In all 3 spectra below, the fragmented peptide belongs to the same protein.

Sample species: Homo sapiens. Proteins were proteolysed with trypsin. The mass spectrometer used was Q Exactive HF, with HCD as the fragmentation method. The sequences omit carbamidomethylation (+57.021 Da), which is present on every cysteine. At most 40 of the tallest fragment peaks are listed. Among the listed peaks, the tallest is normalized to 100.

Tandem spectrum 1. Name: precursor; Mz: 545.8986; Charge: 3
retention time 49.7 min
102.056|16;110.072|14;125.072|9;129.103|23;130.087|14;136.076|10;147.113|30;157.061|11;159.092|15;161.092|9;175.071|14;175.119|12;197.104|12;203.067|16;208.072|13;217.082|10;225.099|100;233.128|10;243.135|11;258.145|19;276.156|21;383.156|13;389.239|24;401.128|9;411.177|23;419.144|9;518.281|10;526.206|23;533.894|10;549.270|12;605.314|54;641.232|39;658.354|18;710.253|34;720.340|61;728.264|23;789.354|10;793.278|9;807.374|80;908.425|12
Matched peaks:
mz,ion
147.113,y1
276.156,y2
389.239,y3
518.281,y4
605.314,y5
720.340,y6
807.374,y7
908.425,y8
225.099,b2
411.177,b3
526.206,b4
641.232,b5
728.264,b6
129.103,y1-H2O
130.087,y1-NH3
258.145,y2-H2O
710.253,b6-H2O
197.104,a2
175.071,int. DS-CO
203.067,int. DS
217.082,int. SE
243.135,int. EL
419.144,int. DDST
102.056,immonium E
110.072,immonium H
159.092,immonium W
Candidate: SHWDDSTSDSELEK
ID confidence: 99%

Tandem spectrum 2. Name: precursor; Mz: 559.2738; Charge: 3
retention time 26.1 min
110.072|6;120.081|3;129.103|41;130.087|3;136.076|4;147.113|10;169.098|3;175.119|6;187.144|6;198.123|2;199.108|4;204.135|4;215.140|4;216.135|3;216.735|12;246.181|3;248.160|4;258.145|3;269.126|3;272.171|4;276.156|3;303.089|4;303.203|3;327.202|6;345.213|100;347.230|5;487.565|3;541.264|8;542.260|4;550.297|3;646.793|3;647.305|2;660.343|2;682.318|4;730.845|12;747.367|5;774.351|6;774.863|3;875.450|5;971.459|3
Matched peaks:
mz,ion
147.113,y1
204.135,y2
747.367,y8
971.459,y10
646.793,y13++
682.318,y14++
730.845,y15++
487.565,y15+++
774.351,y16++
216.135,b2
129.103,y1-H2O
130.087,y1-NH3
542.260,y6-NH3
198.123,b2-H2O
199.108,b2-NH3
541.264,b6-NH3
110.072,immonium H
120.081,immonium F
Candidate: KSPASSFSHSTPSGNGK
ID confidence: 99%

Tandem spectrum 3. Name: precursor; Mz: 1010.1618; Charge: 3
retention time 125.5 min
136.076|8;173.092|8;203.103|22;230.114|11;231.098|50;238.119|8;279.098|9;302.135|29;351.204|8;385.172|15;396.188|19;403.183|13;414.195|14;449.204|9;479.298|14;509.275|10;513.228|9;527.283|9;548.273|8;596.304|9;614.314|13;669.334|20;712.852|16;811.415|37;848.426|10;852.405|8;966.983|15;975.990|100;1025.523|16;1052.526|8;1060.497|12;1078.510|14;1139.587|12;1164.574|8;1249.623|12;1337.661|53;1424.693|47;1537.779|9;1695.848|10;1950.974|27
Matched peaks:
mz,ion
351.204,y3
479.298,y4
852.405,y7
1052.526,y9
1337.661,y12
669.334,y12++
1424.693,y13
712.852,y13++
1537.779,y14
1695.848,y16
848.426,y16++
1950.974,y19
975.990,y19++
1025.523,y20++
1164.574,y22++
1249.623,y24++
231.098,b2
302.135,b3
403.183,b4
1078.510,b10
966.983,y19-H2O++
385.172,b4-H2O
513.228,b5-H2O
1060.497,b10-H2O
203.103,a2
173.092,int. AT
230.114,int. TQ
279.098,int. DY
449.204,int. GLDY
527.283,int. PSAGTI
136.076,immonium Y
Candidate: TEATQGLDYVPSAGTISPTSSLEEDKGFK
ID confidence: 99%

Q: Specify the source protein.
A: Microtubule-associated protein 1A (MAP1A, P78559).